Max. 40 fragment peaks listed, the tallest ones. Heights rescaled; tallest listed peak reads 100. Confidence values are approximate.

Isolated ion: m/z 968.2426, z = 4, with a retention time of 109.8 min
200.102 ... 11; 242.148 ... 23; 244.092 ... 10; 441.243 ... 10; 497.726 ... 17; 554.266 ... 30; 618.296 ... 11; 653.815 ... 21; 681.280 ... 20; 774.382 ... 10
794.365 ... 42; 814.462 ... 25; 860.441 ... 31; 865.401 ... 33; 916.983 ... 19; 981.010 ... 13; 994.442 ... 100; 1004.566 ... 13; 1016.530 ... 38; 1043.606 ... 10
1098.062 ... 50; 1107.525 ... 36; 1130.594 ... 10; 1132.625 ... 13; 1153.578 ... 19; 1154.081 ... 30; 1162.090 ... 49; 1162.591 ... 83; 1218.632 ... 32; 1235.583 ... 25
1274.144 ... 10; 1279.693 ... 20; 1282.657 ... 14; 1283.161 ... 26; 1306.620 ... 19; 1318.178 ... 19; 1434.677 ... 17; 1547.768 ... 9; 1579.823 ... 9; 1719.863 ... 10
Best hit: not identified

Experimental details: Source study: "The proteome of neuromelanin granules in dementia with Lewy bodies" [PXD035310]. The sample originates from Homo sapiens. For digestion, trypsin was used. The instrument was Orbitrap Fusion Lumos, and the fragmentation method was HCD.